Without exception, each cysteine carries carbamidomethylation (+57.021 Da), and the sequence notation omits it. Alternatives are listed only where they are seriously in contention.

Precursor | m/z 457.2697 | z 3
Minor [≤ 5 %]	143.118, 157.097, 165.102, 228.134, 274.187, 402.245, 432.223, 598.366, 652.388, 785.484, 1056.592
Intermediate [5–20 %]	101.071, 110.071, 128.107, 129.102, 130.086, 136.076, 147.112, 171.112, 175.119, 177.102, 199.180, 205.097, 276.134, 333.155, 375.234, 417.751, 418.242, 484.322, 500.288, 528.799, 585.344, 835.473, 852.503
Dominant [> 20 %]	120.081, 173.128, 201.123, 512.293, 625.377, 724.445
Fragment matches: y1 +R (175.119), y2 +V (274.187), y3 +T (375.234), y4 +H (512.293), y5 +I (625.377), y6 +V (724.445), y7 +Q (852.503), y8(2+) +F (500.288), y9 +G (1056.592), y9(2+) (528.799), y10(2+) +L (585.344), b2 +SI (201.123), y7-NH3 (835.473), y7-H2O(2+) (417.751), y7-NH3(2+) (418.242), a2 (173.128), int LG-CO (143.118), int LG (171.112), int GF-CO (177.102), int GF (205.097), int QV (228.134), int FQ (276.134), int GFQ (333.155), int GFQV (432.223), Imm-Q (101.071), Imm-H (110.071), Imm-F (120.081)
Best match: SILGFQVIHTVR
Estimated confidence: 0.99
Lower-ranked matches: none close
Monoisotopic mass: 1368.7878 Da
Precursor mass error: -0.4 ppm
Share of listed intensity explained: 85%
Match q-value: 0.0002
Observed mass: 1368.787 Da
Order taken from the database: S1-I2

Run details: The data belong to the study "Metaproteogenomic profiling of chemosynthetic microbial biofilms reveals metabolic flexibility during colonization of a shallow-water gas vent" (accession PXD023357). Sample conditions: organism: microbial mat metagenome (Epsilon- and Gammaproteobacteria); material: filamentous microbial biofilm; setting: shallow-water marine gas vent, about 3 m depth; extract: total protein, Laemmli buffer and urea, in-gel trypsin digest; method: label-free nanoLC-MS/MS, C18, Q Exactive HF, data-dependent acquisition. Enzyme: trypsin.